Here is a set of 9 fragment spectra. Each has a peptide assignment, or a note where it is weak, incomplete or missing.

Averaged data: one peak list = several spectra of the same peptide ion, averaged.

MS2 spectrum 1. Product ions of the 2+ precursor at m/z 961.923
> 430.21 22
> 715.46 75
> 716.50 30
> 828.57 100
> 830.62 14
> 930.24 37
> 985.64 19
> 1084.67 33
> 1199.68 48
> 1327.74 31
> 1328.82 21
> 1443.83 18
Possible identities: {"RTAAVSEIGQADGADDM(+15.99)AE": "90%"}
Elemental formula: C75H123N23O34S; Monoisotopic mass: 1921.8323 Da
Fragment assignments: 828.57 b8 | 715.46 b7 | 1199.68 b12 | 1084.67 b11 | 1327.74 b14 | 716.50 b7 iso1 | 1328.82 b14 iso1 | 985.64 a10

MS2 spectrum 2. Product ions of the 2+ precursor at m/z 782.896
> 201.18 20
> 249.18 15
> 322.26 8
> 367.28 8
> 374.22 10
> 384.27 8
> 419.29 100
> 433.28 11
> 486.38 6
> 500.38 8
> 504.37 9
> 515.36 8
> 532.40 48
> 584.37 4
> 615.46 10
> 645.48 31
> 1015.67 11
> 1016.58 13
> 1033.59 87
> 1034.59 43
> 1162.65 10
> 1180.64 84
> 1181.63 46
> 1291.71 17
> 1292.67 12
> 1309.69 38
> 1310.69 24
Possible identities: {"VGVEFDGTDLIGNTK": "90%"}
Elemental formula: C68H109N17O25; Monoisotopic mass: 1563.7781 Da
Fragment assignments: 419.29 y4 | 1033.59 y10 | 1180.64 y11 | 532.40 y5 | 1181.63 y11 iso1 | 1034.59 y10 iso1 | 1309.69 y12 | 645.48 y6 | 1310.69 y12 iso1 | 1291.71 y12-H2O | 1016.58 y10-NH3 | 1015.67 y10-H2O or b10-H2O | 1162.65 y11-H2O | 504.37 a5 | 515.36 y5-NH3 or b5-NH3 | 367.28 b4-H2O

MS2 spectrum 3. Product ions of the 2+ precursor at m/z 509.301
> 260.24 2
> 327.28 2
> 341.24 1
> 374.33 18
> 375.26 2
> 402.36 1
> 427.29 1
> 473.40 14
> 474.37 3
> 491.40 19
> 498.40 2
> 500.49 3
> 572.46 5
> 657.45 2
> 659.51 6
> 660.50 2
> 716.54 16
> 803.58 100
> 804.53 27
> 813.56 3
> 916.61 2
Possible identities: {"TLSGSVVGGIK": "99%"}
Elemental formula: C44H80N12O15; Monoisotopic mass: 1016.5866 Da
Fragment assignments: 803.58 y9 | 804.53 y9 iso1 | 374.33 y4 | 716.54 y8 | 473.40 y5 | 659.51 y7 | 572.46 y6 | 500.49 parent-H2O++ | 474.37 y5 iso1 | 375.26 y4 iso1 | 660.50 y7 iso1 | 260.24 y2 | 341.24 b4-H2O

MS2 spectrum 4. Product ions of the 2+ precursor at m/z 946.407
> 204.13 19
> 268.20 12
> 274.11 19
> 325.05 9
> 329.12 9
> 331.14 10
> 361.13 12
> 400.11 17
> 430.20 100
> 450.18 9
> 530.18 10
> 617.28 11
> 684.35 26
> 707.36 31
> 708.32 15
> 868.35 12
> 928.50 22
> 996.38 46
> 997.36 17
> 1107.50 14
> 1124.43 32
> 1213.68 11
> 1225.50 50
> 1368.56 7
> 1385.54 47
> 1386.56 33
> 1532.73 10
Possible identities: {"STGNFC(+57.02)TQC(+57.02)EAEGFRK": "90%"}
Elemental formula: C77H118N24O28S2; Monoisotopic mass: 1890.7989 Da
Fragment assignments: 1225.50 y10 | 1385.54 y11 | 996.38 y8 | 1386.56 y11 iso1 | 1124.43 y9 | 707.36 y6 | 684.35 y11-H2O++ | 997.36 y8 iso1 | 708.32 y6 iso1 | 1107.50 y9-NH3 | 868.35 a8 | 1532.73 y12 | 450.18 y3

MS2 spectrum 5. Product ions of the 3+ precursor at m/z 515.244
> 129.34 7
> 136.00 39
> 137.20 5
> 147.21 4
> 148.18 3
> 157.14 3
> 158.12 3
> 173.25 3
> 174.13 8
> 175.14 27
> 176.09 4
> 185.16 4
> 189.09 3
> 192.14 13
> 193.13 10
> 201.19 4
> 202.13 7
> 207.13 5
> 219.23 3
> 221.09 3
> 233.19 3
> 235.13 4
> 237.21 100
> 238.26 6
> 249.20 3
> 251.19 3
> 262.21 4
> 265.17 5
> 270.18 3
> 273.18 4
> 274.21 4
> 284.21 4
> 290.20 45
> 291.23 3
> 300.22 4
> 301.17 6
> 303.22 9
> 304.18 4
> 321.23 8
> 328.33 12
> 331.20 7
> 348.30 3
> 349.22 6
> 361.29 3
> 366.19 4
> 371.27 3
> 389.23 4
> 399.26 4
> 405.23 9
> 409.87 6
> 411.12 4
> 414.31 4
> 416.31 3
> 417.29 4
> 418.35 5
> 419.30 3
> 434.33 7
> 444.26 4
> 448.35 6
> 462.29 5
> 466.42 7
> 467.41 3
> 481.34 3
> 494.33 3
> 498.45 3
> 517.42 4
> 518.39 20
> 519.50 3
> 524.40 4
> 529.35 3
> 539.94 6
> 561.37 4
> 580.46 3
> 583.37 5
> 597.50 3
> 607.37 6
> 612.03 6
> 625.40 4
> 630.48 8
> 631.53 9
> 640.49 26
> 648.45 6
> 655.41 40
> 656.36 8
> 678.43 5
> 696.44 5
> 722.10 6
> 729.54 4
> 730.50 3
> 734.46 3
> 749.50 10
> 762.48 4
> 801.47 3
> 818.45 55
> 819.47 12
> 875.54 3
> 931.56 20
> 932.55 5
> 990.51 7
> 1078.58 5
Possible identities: {"TYGGSFLYHLDDR": "99%"}
Elemental formula: C70H98N18O22; Monoisotopic mass: 1542.7103 Da
Fragment assignments: 237.21 a2 | 818.45 y6 | 290.20 y2 | 655.41 y5 | 136.00 immonium Y | 175.14 y1 | 640.49 y11++ | 518.39 y4 | 931.56 y7 | 328.33 y5++ | 819.47 y6 iso1 | 405.23 y3 | 631.53 y11-H2O++ | 656.36 y5 iso1 | 932.55 y7 iso1 | 265.17 b2 | 1078.58 y8 | 583.37 y9++ | 519.50 y4 iso1

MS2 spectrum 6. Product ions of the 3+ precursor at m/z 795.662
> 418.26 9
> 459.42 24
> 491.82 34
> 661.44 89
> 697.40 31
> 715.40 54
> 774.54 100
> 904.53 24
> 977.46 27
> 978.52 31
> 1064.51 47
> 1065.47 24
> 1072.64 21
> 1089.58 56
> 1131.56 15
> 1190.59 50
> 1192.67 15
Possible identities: {"RYM(+15.99)TM(+15.99)M(+15.99)DSMTDAELDSTNPK": "75%", "RYM(+15.99)TM(+15.99)MDSM(+15.99)TDAELDSTNPK": "5%"}
These differ only in where the modification sits.
Fragment assignments (first sequence): 774.54 y7 | 661.44 y6 | 1089.58 y10 | 715.40 b5 | 1190.59 y11 | 1064.51 b8 | 697.40 b5-H2O or b11-H2O++ | 977.46 b7 | 1065.47 b8 iso1 | 459.42 y4 | 1072.64 y10-NH3

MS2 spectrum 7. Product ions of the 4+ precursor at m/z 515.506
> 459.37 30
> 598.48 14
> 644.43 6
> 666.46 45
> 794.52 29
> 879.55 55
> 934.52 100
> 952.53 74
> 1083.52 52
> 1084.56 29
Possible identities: {"SRHNGEIGTMPVDEFITR": "60%"}
Fragment assignments: 952.53 b9 | 879.55 y7 | 1083.52 b10 | 794.52 b7 | 1084.56 b10 iso1

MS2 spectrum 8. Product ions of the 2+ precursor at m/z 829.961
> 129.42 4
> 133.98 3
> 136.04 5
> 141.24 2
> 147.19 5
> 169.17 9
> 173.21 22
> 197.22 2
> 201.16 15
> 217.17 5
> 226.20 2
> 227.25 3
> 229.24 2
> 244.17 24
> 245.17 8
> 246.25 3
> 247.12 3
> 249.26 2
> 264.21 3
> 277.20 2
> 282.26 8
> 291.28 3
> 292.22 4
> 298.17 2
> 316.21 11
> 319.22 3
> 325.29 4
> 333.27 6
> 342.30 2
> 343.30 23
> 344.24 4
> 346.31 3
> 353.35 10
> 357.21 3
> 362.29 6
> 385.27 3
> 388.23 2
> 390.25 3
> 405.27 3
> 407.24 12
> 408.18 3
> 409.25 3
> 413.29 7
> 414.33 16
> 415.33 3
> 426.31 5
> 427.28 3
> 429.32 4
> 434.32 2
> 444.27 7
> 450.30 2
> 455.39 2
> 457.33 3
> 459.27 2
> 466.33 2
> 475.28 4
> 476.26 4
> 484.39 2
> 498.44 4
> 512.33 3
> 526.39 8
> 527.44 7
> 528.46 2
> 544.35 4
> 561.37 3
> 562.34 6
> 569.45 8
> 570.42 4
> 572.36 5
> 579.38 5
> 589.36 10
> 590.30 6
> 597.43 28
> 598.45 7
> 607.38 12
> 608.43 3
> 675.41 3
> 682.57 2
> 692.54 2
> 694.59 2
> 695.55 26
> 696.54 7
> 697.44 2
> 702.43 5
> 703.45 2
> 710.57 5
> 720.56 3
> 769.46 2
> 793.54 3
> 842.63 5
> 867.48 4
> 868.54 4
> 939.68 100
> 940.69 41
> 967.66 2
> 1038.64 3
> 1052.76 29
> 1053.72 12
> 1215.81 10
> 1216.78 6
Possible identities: {"SLDQYLPFPALAPVK": "99%"}
Elemental formula: C80H123N17O21; Monoisotopic mass: 1657.9079 Da
Fragment assignments: 939.68 y9 | 940.69 y9 iso1 | 1052.76 y10 | 695.55 y7 | 343.30 y3 | 173.21 a2 | 414.33 y4 | 201.16 b2 | 1053.72 y10 iso1 | 607.38 b5 | 316.21 b3 | 1215.81 y11 | 589.36 b5-H2O | 696.54 y7 iso1 | 598.45 y6 | 444.27 b4 | 1216.78 y11 iso1 | 842.63 y8 | 147.19 y1 | 426.31 b4-H2O | 579.38 a5 | 702.43 b6-H2O | 325.29 y3-H2O | 246.25 y2 | 720.56 b6 | 415.33 y4 iso1 | 298.17 b3-H2O | 229.24 y2-NH3

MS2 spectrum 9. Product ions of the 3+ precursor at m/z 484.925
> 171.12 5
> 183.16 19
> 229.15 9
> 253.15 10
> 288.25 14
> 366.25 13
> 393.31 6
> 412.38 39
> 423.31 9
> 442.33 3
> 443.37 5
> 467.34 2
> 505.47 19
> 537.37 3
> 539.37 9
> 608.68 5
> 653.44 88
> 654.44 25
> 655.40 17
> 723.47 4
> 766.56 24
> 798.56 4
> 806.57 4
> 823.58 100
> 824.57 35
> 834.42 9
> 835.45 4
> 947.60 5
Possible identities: {"TVEGGWGLHDIIR": "90%"}
Elemental formula: C65H101N19O19; Monoisotopic mass: 1451.7521 Da
Fragment assignments: 823.58 y7 | 653.44 y5 | 412.38 y7++ | 824.57 y7 iso1 | 654.44 y5 iso1 | 766.56 y6 | 183.16 b2-H2O | 505.47 y8++ | 288.25 y2 | 806.57 y7-NH3

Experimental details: Sample species: Zea mays. Ion dissociation was performed by HCD. Low-resolution MS/MS; allow 0.5 m/z on fragment masses.